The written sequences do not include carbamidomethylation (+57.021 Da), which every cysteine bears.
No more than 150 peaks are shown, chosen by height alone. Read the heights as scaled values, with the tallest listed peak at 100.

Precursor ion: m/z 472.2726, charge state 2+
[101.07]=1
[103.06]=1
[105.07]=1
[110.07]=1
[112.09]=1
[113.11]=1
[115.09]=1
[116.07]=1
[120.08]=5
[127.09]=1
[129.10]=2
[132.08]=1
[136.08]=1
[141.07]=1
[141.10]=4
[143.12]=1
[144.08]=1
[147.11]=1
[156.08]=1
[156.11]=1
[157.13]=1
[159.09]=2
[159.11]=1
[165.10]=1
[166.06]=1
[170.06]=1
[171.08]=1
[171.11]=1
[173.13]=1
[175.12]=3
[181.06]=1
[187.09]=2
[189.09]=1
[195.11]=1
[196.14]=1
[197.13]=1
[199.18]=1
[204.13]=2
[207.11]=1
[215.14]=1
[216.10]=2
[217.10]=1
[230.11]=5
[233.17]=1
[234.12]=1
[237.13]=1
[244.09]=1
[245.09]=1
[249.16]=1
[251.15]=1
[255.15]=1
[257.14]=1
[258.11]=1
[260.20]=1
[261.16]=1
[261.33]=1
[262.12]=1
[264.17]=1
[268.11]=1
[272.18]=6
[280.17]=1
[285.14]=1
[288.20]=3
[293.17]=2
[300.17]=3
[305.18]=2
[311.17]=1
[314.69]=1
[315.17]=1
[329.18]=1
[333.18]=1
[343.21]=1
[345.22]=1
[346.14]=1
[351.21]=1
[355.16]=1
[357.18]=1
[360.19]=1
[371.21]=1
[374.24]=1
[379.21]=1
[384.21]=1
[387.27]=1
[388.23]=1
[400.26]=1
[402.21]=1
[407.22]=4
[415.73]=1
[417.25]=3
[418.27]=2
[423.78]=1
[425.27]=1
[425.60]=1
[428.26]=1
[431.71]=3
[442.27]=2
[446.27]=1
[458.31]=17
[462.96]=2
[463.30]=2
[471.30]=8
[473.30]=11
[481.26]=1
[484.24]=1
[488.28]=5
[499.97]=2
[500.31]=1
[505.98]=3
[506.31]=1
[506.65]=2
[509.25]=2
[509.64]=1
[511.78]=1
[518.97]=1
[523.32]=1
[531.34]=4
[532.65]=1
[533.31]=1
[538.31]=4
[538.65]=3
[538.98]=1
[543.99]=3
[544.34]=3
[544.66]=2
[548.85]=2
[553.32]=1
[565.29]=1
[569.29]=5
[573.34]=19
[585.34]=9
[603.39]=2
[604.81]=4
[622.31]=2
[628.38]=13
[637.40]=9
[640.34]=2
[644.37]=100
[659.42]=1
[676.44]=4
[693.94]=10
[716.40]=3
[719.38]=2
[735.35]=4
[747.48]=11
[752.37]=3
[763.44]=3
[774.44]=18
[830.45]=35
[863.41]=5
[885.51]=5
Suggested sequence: LWADAVLR
Confidence: secure
Chemical formula: C44H70N12O11
Monoisotopic mass: 942.5287 Da
Share of listed intensity explained: 44%
Bonds covered: 7 of 7
Explained peaks: y6 at 644.37, y7 at 830.45, y5 at 573.34, y4 at 458.31, a2 at 272.18, y7-NH3²⁺ at 407.22, b2 at 300.17, y2 at 288.20, y1 at 175.12, immonium W at 159.09, internal AV-CO at 143.12, b3 at 371.21, internal ADAV at 357.18, y3 at 387.27, internal AV at 171.11, y7²⁺ at 415.73, internal ADA at 258.11, immonium R-NH3 at 112.09
Further peaks fit a co-eluting peptide: QLFHPEQLITGK, charge 3, m/z 470.93; its peaks: y1 at 147.11, y2 at 204.13, y3 at 305.18, y4 at 418.27, b6 at 752.37, y8 at 885.51

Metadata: Species listed for the study: Homo sapiens and Toxoplasma gondii RH. The sample: strain: RH AP2XII-1 mAID / AP2XI-2 mAID; material: infected human foreskin fibroblast cells; genotype: AP2XII-1 and AP2XI-2 conditional double knockdown (auxin-inducible degron); treatment: indole-3-acetic acid (AP2 depletion); time: 48 h; medium: DMEM with 10% fetal bovine serum. Protein cleavage by trypsin. Instrument of acquisition: Q Exactive HF.